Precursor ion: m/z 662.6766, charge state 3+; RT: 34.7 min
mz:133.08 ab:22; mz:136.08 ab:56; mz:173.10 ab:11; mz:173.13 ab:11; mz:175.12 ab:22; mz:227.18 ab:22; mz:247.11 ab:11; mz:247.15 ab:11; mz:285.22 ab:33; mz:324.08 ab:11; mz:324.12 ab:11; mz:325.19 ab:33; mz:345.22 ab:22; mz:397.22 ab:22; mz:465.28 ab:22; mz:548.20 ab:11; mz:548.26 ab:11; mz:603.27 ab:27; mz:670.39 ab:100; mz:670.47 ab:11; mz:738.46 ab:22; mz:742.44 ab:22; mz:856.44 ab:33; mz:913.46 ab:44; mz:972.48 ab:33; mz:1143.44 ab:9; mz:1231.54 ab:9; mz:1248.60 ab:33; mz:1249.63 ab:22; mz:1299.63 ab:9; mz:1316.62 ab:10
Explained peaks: y1 at 175.12, y3 at 345.22, y6 at 670.39, y8 at 856.44, y11 at 1248.60, b2 at 227.18, b12 at 1316.62, y11-17 at 1231.54, b12-17 at 1299.63, int PLNYD at 603.27, imm Y at 136.08
Potential peptides:
#1 LLSVDPLNYDDAPVEGIR (confidence 90%)
PTMs: none | Theoretical neutral mass: 1985.0106 Da | Explained intensity: 47% | Bond coverage: 6 of 17 | Source protein: LOW QUALITY PROTEIN: 5-oxoprolinase (LOC101508374, A0A1S2YI71) | Protein positions: 37-54 | Taxon: Cicer arietinum | Observed mass: 1985.008 Da | Order not fixed by the main ion series: S3-L7, N8-D10, D11-A12, P13-E15, G16-I17

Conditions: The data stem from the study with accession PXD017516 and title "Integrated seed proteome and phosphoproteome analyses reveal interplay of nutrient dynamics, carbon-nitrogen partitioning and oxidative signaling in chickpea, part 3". The sample is from Cicer arietinum. The peptides come from proteins digested with trypsin. Run on TripleTOF 6600.